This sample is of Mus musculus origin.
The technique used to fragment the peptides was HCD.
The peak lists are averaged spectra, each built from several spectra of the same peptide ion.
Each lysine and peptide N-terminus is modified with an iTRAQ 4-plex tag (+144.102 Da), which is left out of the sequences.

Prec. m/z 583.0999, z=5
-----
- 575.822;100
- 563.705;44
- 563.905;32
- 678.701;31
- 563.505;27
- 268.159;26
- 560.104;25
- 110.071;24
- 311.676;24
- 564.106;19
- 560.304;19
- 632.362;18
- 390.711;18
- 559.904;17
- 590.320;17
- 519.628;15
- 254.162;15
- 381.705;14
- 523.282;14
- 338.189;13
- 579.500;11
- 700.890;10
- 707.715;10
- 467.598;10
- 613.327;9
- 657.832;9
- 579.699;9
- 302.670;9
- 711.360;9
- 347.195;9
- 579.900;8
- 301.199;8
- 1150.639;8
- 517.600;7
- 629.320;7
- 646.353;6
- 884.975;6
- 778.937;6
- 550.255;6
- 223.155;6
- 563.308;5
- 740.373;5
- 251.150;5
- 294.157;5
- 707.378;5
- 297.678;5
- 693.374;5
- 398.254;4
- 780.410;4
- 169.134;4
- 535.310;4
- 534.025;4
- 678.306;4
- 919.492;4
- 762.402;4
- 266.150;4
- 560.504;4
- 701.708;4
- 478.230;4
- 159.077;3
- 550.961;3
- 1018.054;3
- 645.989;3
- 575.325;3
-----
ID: GVPHSASPVS[Phospho]PDGVHIPLKEYSGGR
ID confidence: 0.95
PTMs: phosphorylation on S10
Formula: C120[13C]6H200N35[15N]2O40P
Intensity explained: 76%
Cleavages seen: 12 of 24
Source protein: Inactive rhomboid protein 2 (Rhbdf2, Q80WQ6)
Position in protein: 289-313
Explained peaks: 110.071 -> imm. H, 159.077 -> internal SA, 223.155 -> internal HI-28, 251.150 -> internal HI, 268.159 -> b4^2+, 294.157 -> internal GVH, 301.199 -> b2, 302.670 -> b5-18^2+, 311.676 -> b5^2+, 338.189 -> b6-18^2+, 347.195 -> b6^2+, 381.705 -> b7-18^2+, 390.711 -> b7^2+, 398.254 -> b3, 467.598 -> y11^3+, 519.628 -> y13^3+, 523.282 -> b10-98^2+, 535.310 -> b4, 550.255 -> b15^3+, 563.505 -> precursor-98^5+, 563.705 -> precursor-98^5+ isotope, 563.905 -> precursor-98^5+ 2nd isotope, 564.106 -> precursor-98^5+ 3rd isotope, 575.822 -> y9^2+, 579.500 -> precursor-18^5+, 579.699 -> precursor-17^5+, 579.900 -> precursor-17^5+ isotope, 590.320 -> y15^3+, 629.320 -> b12-98^2+, 632.362 -> y10^2+, 645.989 -> y16^3+, 657.832 -> b13-98^2+, 678.306 -> b12^2+, 693.374 -> b6, 700.890 -> y11^2+, 711.360 -> y18^3+, 740.373 -> y19^3+, 762.402 -> b7-18, 778.937 -> y13^2+, 780.410 -> b7, 884.975 -> y15^2+, 919.492 -> y16-98^2+, 1150.639 -> y9